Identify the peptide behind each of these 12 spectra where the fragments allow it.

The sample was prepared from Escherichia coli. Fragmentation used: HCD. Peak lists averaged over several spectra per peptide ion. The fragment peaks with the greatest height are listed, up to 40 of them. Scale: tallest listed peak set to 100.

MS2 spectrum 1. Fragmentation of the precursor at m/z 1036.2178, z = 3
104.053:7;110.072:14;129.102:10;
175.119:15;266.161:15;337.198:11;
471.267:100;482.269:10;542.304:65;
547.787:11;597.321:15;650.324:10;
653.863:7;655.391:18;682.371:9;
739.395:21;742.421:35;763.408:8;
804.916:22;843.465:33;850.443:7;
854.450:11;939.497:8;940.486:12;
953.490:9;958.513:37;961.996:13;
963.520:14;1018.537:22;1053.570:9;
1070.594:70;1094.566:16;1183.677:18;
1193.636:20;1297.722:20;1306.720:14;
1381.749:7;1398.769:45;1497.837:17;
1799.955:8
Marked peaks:
y1	175.119
y4	471.267
y5	542.304
y6	655.391
y7	742.421
y8	843.465
y10	1070.594
y11	1183.677
y12	1297.722
y13	1398.769
y14	1497.837
b2	266.161
b3	337.198
b6	650.324
b7	763.408
b8	850.443
b9	963.520
b9²⁺	482.269
b10	1094.566
b10²⁺	547.787
b11	1193.636
b11²⁺	597.321
b12	1306.720
b12²⁺	653.863
b13²⁺	682.371
y9-H2O	939.497
y9-NH3	940.486
y10-NH3	1053.570
y13-NH3	1381.749
b18-H2O²⁺	953.490
imm M	104.053
imm H	110.072
Candidates:
1) HKAPTDLSLMVLGN[Deamidated]MVTNLINTSIAPAQR	0.60
2) HKAPTDLSLMVLGNMVTN[Deamidated]LINTSIAPAQR	0.30
3) HKAPTDLSLMVLGNMVTNLIN[Deamidated]TSIAPAQR	0.05

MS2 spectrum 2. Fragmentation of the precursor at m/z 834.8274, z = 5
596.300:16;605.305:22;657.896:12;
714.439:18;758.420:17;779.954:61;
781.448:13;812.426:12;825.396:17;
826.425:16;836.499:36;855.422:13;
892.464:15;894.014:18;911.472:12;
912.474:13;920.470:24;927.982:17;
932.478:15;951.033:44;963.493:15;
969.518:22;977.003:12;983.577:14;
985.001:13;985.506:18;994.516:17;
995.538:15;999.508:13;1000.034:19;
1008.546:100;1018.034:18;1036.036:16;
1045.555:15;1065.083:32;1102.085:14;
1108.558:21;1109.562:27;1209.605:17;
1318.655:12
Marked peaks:
y15²⁺	892.464
y16²⁺	927.982
y17²⁺	985.506
y18²⁺	1036.036
y19²⁺	1109.562
b18²⁺	920.470
b19²⁺	977.003
y9-NH3	1045.555
y13-H2O²⁺	781.448
b17-NH3²⁺	855.422
b18-H2O²⁺	911.472
Candidates:
1) GHQVVASSSLVPHNDPTLLFTN[Deamidated]AGM[Oxidation]NQFKDVFLGLDKR	0.55

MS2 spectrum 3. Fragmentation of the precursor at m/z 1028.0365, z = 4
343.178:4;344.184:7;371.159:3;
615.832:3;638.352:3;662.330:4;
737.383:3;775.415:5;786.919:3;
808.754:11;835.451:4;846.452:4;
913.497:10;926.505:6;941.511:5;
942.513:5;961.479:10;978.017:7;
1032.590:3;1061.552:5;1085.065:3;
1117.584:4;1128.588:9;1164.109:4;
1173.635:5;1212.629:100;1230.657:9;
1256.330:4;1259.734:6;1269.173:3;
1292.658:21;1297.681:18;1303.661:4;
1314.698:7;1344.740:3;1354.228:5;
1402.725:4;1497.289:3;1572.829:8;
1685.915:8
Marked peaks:
y14²⁺	835.451
y16²⁺	913.497
y17²⁺	978.017
y19²⁺	1085.065
y20²⁺	1128.588
y21²⁺	1164.109
y22²⁺	1212.629
y22³⁺	808.754
y23²⁺	1269.173
y23³⁺	846.452
y24²⁺	1297.681
y25²⁺	1354.228
y36³⁺	1256.330
y36⁴⁺	942.513
b3	343.178
b11	1117.584
b13	1303.661
b14	1402.725
b16	1572.829
b16²⁺	786.919
b17	1685.915
internal PASD	371.159
Candidates:
1) GWVPDGAIHAIADVLGIPASDVEGVATFYSQIFRQPVGR	0.90

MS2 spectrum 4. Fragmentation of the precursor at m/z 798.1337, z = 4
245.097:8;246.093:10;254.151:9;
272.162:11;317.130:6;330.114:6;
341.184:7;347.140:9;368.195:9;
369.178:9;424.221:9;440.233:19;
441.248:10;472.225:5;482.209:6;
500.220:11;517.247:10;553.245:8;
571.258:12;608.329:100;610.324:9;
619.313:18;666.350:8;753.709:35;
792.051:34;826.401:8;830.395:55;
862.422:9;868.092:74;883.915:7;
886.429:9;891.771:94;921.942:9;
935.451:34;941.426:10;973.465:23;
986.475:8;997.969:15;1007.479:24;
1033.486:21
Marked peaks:
y5	608.329
y7²⁺	440.233
y10²⁺	619.313
y20³⁺	753.709
y21³⁺	792.051
y22³⁺	830.395
y23³⁺	868.092
y24³⁺	891.771
y25³⁺	935.451
y26³⁺	973.465
b3	272.162
b5	517.247
y16-NH3²⁺	921.942
b3-H2O	254.151
b4-H2O	368.195
b4-NH3	369.178
b5-NH3	500.220
b6-NH3	571.258
internal NM	246.093
internal NMA	317.130
internal TNM	347.140
Candidates:
1) GLTNMALDDSALQGFFGVDRSDRDPQHAR	0.90

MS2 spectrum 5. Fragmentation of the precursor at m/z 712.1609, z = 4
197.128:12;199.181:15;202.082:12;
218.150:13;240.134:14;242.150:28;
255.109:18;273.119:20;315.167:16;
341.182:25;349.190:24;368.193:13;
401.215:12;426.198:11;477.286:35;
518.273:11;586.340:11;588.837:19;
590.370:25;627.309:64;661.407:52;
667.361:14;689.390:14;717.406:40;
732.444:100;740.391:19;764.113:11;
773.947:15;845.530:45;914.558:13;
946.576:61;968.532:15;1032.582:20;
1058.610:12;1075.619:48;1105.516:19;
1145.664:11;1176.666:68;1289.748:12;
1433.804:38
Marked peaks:
y2	218.150
y3	349.190
y4	477.286
y5	590.370
y6	661.407
y7	732.444
y8	845.530
y9	946.576
y10	1075.619
y11	1176.666
y11²⁺	588.837
y12	1289.748
y14	1433.804
y14²⁺	717.406
y15²⁺	773.947
y18²⁺	968.532
y19²⁺	1032.582
y21²⁺	1145.664
y21³⁺	764.113
b3	242.150
b11²⁺	586.340
b5-NH3	426.198
internal NS	202.082
internal ANS-H2O	255.109
internal ANS	273.119
internal NSI	315.167
internal KFNQ	518.273
Candidates:
1) GIANSILIKFNQIGSLTETLAAIKMAK	0.99

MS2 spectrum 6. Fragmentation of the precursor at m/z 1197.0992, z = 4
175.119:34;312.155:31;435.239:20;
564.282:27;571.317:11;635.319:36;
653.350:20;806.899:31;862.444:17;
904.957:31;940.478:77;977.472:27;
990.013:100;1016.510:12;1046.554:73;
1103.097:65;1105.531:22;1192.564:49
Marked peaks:
y1	175.119
y3	435.239
y4	564.282
y5	635.319
y7	862.444
y8	977.472
y9	1105.531
y10	1192.564
b10	1016.510
b16²⁺	806.899
b18²⁺	904.957
b19²⁺	940.478
b20²⁺	990.013
b21²⁺	1046.554
b22²⁺	1103.097
y5-CH4SO	571.317
internal PDV	312.155
internal PDVILD	653.350
Candidates:
1) GLGHAVLC[Carbamidomethyl]AHPVVGDEPVAVILPDVILDEYESDLSQDNLAEM[Oxidation]IR	0.90

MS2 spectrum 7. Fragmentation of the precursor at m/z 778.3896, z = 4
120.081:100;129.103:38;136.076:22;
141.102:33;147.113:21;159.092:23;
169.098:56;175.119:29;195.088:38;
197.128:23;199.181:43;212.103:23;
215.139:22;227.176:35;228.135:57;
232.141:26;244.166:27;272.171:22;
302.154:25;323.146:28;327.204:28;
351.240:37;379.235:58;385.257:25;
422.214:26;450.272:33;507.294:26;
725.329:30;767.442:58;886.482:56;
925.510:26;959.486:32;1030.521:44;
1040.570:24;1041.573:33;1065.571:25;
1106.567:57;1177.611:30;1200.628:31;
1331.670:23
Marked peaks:
y1	147.113
y6	725.329
b2	195.088
b3	323.146
b4	422.214
b11	1065.571
y1-H2O	129.103
internal QVV	327.204
imm F	120.081
Candidates:
1) GHQVVASSSLVPHNDPTLLFTNAGMN[Deamidated]QFK	0.55

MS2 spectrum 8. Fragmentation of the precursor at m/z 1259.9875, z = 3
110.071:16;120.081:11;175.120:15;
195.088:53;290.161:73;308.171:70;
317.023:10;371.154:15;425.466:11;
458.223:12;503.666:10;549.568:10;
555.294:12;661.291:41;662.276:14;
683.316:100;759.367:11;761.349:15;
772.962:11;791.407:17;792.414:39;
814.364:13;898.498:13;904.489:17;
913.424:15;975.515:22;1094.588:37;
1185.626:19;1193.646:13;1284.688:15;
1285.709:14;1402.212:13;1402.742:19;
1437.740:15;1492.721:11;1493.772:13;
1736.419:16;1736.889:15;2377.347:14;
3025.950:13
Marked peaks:
y1	175.120
y11	1185.626
y12	1284.688
y25²⁺	1402.212
y26²⁺	1437.740
b2	195.088
b3	308.171
b8	791.407
b9	904.489
b10	975.515
b3-H2O	290.161
internal PASD	371.154
imm H	110.071
y12 iso1	1285.709
Candidates:
1) HGLPASDIIAPN[Deamidated]LVELEILC[Carbamidomethyl]EHAVNNVEEAVLAAR	0.45
2) HGLPASDIIAPNLVELEILC[Carbamidomethyl]EHAVNN[Deamidated]VEEAVLAAR	0.05
3) HGLPASDIIAPNLVELEILC[Carbamidomethyl]EHAVN[Deamidated]NVEEAVLAAR	0.05

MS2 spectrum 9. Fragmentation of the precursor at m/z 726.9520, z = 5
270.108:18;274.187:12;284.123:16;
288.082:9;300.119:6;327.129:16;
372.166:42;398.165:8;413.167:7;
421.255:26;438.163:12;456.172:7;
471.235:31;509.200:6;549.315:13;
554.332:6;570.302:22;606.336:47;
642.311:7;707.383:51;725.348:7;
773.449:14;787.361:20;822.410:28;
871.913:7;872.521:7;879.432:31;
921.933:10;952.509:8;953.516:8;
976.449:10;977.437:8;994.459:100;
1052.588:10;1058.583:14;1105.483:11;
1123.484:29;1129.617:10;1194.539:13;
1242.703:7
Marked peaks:
y2	274.187
y3	421.255
y4	549.315
y5	606.336
y6	707.383
y7	822.410
y8	879.432
y9	994.459
y11	1194.539
b3	372.166
b4	471.235
b5	570.302
b9	953.516
b10	1052.588
y9-H2O	976.449
y9-NH3	977.437
y10-H2O	1105.483
internal GPD	270.108
internal PDA	284.123
internal N[Deamidated]GD	288.082
internal GGPD	327.129
internal PDAE	413.167
Candidates:
1) GWQVVKPGTVATDTVVNTGAEGGPDAEN[Deamidated]GDTGQFVR	0.90

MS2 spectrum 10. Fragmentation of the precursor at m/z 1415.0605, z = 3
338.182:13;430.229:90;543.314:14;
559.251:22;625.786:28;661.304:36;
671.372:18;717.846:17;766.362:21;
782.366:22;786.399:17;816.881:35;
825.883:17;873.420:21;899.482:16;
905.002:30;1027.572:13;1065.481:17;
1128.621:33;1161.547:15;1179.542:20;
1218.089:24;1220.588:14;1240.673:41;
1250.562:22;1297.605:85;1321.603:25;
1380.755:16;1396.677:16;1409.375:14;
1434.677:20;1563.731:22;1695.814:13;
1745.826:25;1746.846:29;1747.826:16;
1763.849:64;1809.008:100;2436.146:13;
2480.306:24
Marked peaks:
y4	430.229
y5	543.314
y6	671.372
y7	786.399
y8	899.482
y9	1027.572
y10	1128.621
y16	1809.008
y16²⁺	905.002
y22	2480.306
y22²⁺	1240.673
b6	766.362
b9	1065.481
b11	1250.562
b11²⁺	625.786
b12	1321.603
b12²⁺	661.304
b13	1434.677
b13²⁺	717.846
b14	1563.731
b14²⁺	782.366
b15²⁺	825.883
b16	1763.849
b21²⁺	1161.547
b22²⁺	1218.089
b15-H2O²⁺	816.881
b16-H2O	1745.826
b16-H2O²⁺	873.420
parent-NH3³⁺	1409.375
internal PEFAN	559.251
b16-H2O iso1	1746.846
b16-H2O iso2	1747.826
Candidates:
1) HHQTYVNNANAALESLPEFANLPVEELITKLDQLPADK	0.90

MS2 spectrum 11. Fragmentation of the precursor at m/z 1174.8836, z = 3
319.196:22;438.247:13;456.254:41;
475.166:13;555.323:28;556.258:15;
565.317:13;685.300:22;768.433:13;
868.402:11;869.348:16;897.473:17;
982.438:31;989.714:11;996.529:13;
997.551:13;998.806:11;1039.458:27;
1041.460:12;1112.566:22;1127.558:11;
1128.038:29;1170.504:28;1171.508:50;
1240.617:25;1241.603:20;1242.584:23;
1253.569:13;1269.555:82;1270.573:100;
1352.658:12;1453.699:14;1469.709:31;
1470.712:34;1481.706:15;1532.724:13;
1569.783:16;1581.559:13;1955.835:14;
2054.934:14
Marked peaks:
y3	319.196
y4	456.254
y5	555.323
y9	997.551
y10	1112.566
y11	1241.603
y13	1470.712
y14	1569.783
y20²⁺	1127.558
y22²⁺	1242.584
b7	869.348
b8	982.438
b9	1039.458
b10	1170.504
b11	1269.555
y4-H2O	438.247
y12-NH3	1352.658
y13-NH3	1453.699
internal SEEE	475.166
internal PISEE	556.258
internal PISEEE	685.300
b11 iso1	1270.573
Candidates:
1) HISC[Carbamidomethyl]QNEIGMVPISEEEVTQEDVEN[Deamidated]VVHTAK	0.90

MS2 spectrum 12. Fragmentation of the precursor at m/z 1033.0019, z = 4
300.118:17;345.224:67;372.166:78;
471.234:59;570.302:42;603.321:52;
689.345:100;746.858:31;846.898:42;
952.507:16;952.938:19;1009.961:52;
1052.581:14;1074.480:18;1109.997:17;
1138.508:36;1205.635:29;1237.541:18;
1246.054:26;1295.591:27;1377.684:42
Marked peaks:
y3	345.224
y11	1205.635
y11²⁺	603.321
y13	1377.684
y13²⁺	689.345
y14²⁺	746.858
y16²⁺	846.898
y18²⁺	952.938
y20²⁺	1009.961
y21²⁺	1074.480
y22²⁺	1109.997
y23²⁺	1138.508
y25²⁺	1246.054
y26²⁺	1295.591
b3	372.166
b4	471.234
b5	570.302
b10	1052.581
y25-NH3²⁺	1237.541
Candidates:
1) GWQVVKPGTVATDTVVNTGAEGGPDAEN[Deamidated]GDTGQFVRGDAVR	0.90